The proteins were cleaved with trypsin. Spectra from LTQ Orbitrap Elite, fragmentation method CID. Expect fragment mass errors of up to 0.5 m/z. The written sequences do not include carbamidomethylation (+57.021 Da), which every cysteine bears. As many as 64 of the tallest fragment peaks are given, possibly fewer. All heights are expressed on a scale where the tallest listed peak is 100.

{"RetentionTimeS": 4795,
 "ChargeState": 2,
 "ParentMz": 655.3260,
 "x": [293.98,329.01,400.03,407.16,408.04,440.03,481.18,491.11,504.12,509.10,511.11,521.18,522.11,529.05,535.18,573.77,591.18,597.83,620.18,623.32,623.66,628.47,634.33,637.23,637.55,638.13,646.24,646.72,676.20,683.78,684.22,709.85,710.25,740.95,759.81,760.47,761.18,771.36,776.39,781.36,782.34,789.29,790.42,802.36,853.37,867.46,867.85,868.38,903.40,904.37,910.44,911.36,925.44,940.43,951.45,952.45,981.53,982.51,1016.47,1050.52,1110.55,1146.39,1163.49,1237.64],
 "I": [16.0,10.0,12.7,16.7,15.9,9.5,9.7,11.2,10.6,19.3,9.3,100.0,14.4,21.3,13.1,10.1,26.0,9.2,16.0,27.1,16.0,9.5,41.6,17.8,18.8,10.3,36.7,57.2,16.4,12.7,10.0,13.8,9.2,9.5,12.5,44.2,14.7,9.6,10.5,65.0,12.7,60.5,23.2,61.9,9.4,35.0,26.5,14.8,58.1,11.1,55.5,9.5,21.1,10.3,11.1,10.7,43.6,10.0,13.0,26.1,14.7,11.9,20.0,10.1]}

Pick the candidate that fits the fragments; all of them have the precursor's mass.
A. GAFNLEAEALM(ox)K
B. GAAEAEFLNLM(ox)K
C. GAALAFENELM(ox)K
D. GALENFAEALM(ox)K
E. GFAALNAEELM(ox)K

Answer: B (GAAEAEFLNLM(ox)K). Totals of matched b and y ions: 6 for A, 18 for B, 7 for C, 7 for D and 5 for E.

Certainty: almost certain, 99%
Labelled peaks: 293.98 is y2+ | 329.01 is b4+ | 400.03 is b5+ | 407.16 is y3+ | 511.11 is b6-H2O+ | 521.18 is y4+ | 522.11 is y4+ isotope | 529.05 is b6+ | 591.18 is y10++ | 634.33 is y5+ | 646.72 is precursor-H2O++ | 676.20 is b7+ | 771.36 is b8-H2O+ | 781.36 is y6+ | 782.34 is y6+ isotope | 789.29 is b8+ | 790.42 is b8+ isotope | 903.40 is b9+ | 904.37 is b9+ isotope | 910.44 is y7+ | 911.36 is y7+ isotope | 981.53 is y8+ | 982.51 is y8+ isotope | 1016.47 is b10+ | 1110.55 is y9+ | 1146.39 is b11-NH3+ | 1163.49 is b11+